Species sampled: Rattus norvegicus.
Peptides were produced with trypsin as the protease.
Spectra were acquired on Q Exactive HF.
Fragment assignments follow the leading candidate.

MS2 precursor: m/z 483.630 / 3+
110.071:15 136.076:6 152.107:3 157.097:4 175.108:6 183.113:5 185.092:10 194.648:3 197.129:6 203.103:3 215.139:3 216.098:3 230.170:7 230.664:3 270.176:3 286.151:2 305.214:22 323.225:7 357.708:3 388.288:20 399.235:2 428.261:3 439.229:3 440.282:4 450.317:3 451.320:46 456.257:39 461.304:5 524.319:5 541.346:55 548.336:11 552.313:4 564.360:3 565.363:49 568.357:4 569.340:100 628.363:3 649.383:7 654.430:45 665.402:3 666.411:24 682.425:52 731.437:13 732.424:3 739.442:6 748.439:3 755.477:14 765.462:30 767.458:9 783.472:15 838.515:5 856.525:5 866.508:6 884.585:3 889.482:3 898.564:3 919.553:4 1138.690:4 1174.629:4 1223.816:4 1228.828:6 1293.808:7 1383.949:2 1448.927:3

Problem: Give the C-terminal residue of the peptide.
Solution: Lysine [K].

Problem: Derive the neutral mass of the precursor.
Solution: 1447.868 Da, which is the difference m/z − 1.00728 multiplied by 3.

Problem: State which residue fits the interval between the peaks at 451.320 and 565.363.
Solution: That is a gap of 114.043, so it matches asparagine (N) (residue mass 114.043).

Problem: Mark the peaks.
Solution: y(1) at 451.320, y(2) at 565.363, y(3) at 666.411, y(4) at 767.458, b(2) at 286.151, b(3) at 399.235, b(4) at 456.257, b(5) at 569.340, b(6) at 682.425, b(7) at 783.472, y(2)-NH3 at 548.336, y(3)-NH3 at 649.383, b(4)-NH3 at 439.229, b(5)-NH3 at 552.313, b(6)-NH3 at 665.402, b(7)-H2O at 765.462, b(8)-H2O at 866.508, a(4) at 428.261, a(5) at 541.346, a(6) at 654.430, a(7) at 755.477, int TT-CO at 175.108, int TT-H2O at 185.092, int LT-H2O at 197.129, int TT at 203.103, int LT at 215.139, int TN at 216.098, whole tag at 305.214

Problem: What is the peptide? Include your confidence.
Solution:
1) REIGILTTNK(tmtpro) (very high, 99%)